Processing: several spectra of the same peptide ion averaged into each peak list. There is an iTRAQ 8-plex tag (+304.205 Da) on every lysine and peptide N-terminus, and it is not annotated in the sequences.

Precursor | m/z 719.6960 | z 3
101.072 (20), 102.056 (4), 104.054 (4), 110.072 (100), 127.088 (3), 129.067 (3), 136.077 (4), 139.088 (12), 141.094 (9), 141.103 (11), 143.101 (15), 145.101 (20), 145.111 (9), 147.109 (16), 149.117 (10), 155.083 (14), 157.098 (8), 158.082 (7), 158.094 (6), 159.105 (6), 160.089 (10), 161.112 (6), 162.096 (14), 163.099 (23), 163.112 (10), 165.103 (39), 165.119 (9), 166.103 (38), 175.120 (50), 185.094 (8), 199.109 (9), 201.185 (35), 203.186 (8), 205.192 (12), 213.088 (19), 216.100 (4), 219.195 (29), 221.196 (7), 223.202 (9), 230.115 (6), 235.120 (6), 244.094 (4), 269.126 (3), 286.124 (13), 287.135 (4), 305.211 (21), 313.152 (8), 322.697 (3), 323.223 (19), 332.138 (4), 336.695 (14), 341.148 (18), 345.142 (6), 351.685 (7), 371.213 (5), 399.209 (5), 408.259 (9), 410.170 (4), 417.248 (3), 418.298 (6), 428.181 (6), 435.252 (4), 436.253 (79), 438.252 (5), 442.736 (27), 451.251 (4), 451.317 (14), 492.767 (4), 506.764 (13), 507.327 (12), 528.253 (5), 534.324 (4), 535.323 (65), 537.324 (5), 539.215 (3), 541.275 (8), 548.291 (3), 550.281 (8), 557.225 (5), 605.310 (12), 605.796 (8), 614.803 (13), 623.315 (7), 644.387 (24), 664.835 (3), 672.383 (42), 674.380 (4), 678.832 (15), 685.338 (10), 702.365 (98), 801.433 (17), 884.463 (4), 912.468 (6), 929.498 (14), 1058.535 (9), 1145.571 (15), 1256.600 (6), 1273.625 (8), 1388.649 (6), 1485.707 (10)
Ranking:
1. MVHPDQSEQVPGMIER: high, 99%
Mods: only the fixed ones
Molecular formula: C84[13C]7H149N26[15N]O29S2
Calculated monoisotopic mass: 2156.0661 Da
Matched intensity: 64%
Cleavages seen: 14 of 15
Protein match: Small ribosomal subunit protein bS6 (rpsF, P02358)
Protein positions: 9-24
Taxon: Escherichia coli
Peak identities: 110.072 [imm. H]; 702.365 [y6]; 436.253 [b1]; 535.323 [b2]; 175.120 [y1]; 672.383 [b3]; 442.736 [b5 2+]; 644.387 [a3]; 305.211 [cleaved tag]; 101.072 [imm. Q]; 213.088 [PD internal]; 341.148 [PDQ internal]; 801.433 [y7]; 1145.571 [y10]; 678.832 [b9 2+]; 336.695 [b3 2+]; 155.083 [PG internal]; 929.498 [y8]; 614.803 [b8 2+]; 506.764 [b6 2+]; 286.124 [PGM internal]; 605.310 [y5]; 507.327 [a2]; 685.338 [y6-NH3]; 1485.707 [y13]; 1058.535 [y9]; 408.259 [a1]; 1273.625 [y11]; 605.796 [b8-H2O 2+]; 550.281 [b7 2+]; 185.094 [PD-CO internal]; 541.275 [b7-H2O 2+]; 351.685 [y6 2+]; 345.142 [QSE internal]; 1388.649 [y12]; 1256.600 [y11-NH3]; 912.468 [y8-NH3]; 158.094 [y1-NH3]; 428.181 [PDQS internal]; 235.120 [HP internal]; 557.225 [PDQSE internal]; 399.209 [PGMI internal]; 528.253 [PGMIE internal]; 102.056 [imm. E]; 104.054 [imm. M]; 884.463 [b5]; 287.135 [y2-NH3]; 244.094 [DQ internal]; 216.100 [QS internal]; 127.088 [PG-CO internal]; 417.248 [y3]; 548.291 [y4]

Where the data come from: Species: Escherichia coli. Fragmentation type: HCD.